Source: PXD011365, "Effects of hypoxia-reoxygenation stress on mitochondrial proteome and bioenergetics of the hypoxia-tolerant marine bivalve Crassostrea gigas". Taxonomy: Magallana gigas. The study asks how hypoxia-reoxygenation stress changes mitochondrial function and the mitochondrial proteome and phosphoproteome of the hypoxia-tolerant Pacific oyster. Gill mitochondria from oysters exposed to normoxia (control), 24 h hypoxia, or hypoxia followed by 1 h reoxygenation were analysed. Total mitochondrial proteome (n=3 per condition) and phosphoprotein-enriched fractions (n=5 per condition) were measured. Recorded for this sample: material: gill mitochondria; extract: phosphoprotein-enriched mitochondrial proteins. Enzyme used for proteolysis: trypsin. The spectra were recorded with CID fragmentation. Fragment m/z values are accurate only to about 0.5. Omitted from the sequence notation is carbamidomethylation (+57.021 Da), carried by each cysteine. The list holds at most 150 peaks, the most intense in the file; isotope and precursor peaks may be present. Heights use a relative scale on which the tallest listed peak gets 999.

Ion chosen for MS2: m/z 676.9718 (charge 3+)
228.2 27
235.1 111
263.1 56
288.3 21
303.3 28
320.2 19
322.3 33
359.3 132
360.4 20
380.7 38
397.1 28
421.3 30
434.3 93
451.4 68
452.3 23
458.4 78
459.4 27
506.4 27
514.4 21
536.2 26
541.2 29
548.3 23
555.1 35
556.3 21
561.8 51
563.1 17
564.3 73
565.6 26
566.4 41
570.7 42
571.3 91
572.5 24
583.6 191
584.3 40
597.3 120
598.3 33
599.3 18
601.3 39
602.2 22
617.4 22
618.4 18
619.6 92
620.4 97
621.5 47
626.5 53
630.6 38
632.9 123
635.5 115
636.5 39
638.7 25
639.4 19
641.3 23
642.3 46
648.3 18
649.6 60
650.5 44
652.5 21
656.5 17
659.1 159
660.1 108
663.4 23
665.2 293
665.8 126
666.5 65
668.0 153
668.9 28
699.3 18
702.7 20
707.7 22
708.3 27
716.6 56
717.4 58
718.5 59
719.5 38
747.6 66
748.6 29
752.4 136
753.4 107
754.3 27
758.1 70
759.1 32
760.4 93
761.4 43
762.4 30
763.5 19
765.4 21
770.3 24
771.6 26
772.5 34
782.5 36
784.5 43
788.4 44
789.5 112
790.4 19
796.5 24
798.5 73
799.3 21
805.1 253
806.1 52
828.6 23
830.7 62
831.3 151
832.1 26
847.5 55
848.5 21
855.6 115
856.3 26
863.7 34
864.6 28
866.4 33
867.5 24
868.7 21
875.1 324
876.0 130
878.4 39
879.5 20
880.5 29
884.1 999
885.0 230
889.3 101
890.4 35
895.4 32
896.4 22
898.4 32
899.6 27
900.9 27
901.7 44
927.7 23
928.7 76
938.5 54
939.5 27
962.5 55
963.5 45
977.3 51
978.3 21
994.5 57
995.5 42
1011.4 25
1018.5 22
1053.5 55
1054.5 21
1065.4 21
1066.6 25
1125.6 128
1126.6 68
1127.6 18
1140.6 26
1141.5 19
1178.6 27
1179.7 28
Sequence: DFGTDYAKLEEYYMQR
Match probability: 99%
Mods: none
Molecular formula: C91H129N21O30S
Theoretical neutral mass: 2027.8935 Da
Intensity explained: 33%
Backbone bonds with an ion: 12 of 15
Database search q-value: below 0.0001
Observed mass: 2027.894 Da
Order taken from the database: D1-F2, M14-R16
Identified fragments:
m/z 235.1: a(2)
m/z 263.1: b(2)
m/z 434.3: y(3)
m/z 536.2: b(5)
m/z 597.3: y(4)
m/z 598.3: y(4) M+1
m/z 635.5: b(11)++
m/z 665.8: y(10)++
m/z 752.4: b(7)-H2O
m/z 760.4: y(5)
m/z 761.4: y(5) M+1
m/z 770.3: b(7)
m/z 789.5: b(13)-H2O++
m/z 805.1: y(12)++
m/z 855.6: y(13)++
m/z 875.1: y(14)-H2O++
m/z 884.1: y(14)++
m/z 889.3: y(6)
m/z 890.4: y(6) M+1
m/z 898.4: b(8)
m/z 1011.4: b(9)
m/z 1018.5: y(7)